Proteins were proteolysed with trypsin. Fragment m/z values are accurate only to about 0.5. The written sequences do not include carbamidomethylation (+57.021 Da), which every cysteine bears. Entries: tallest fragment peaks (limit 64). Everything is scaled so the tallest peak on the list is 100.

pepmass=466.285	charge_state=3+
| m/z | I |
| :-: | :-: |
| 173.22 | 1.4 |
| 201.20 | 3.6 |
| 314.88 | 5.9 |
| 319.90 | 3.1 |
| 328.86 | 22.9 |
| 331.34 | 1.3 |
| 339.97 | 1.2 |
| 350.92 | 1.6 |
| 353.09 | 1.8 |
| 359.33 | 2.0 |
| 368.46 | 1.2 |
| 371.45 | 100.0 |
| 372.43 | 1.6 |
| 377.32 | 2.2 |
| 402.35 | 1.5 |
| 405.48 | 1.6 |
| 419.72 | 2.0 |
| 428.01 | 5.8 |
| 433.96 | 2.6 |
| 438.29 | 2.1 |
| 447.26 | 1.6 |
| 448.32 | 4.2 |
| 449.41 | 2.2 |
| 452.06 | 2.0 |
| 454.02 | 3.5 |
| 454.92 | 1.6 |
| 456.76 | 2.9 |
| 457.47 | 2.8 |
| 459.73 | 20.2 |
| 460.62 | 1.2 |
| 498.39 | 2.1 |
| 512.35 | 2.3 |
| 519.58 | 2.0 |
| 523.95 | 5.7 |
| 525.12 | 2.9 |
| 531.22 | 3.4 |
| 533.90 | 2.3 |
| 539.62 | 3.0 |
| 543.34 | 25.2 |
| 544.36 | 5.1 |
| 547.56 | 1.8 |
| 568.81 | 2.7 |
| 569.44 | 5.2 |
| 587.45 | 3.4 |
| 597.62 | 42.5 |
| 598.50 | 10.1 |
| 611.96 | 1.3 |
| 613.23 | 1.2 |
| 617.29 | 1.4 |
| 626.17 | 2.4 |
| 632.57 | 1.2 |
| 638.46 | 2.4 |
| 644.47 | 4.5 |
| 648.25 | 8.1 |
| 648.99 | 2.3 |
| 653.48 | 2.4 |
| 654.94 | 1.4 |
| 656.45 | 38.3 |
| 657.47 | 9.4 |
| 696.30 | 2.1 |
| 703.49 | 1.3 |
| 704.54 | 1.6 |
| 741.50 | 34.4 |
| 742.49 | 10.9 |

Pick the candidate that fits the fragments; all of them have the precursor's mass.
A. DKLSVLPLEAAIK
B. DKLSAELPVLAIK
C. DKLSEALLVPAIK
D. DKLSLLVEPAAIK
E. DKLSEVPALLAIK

A - DKLSVLPLEAAIK.

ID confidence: 0.99
Ion assignments: 328.86 (b6²⁺) | 371.45 (y7²⁺) | 377.32 (b7²⁺) | 433.96 (b8²⁺) | 498.39 (b9²⁺) | 533.90 (b10²⁺) | 543.34 (b5) | 544.36 (b5+i) | 638.46 (b6-H2O) | 644.47 (y6) | 656.45 (b6) | 657.47 (b6+i) | 741.50 (y7) | 742.49 (y7+i)